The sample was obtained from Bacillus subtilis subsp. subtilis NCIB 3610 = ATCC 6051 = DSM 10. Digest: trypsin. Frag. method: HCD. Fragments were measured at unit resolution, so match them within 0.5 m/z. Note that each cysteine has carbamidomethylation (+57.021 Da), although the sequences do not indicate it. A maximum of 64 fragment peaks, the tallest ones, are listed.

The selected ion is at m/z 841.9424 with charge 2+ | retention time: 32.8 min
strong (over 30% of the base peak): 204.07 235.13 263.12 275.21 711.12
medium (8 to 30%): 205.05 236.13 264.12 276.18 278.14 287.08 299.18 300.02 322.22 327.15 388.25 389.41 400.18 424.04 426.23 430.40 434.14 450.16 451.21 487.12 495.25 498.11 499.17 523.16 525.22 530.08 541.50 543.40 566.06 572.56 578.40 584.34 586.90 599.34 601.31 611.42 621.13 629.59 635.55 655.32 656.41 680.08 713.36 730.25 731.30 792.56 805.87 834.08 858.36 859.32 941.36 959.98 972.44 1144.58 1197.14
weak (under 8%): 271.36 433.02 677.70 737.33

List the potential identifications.
VYYNGDIKENVLAGK (confidence 0.99)

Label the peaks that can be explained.
204.07,y2
235.13,a2
263.12,b2
275.21,y3
388.25,y4
426.23,b3
523.16,b4-NH3
584.34,y6-NH3
601.31,y6
711.12,y13²⁺
713.36,y7-NH3
730.25,y7
792.56,y14²⁺
858.36,y8

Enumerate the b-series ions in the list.
b2 and b3.

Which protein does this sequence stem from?
Ketol-acid reductoisomerase (NADP(+)) (ilvC, P37253), residues 4 to 18.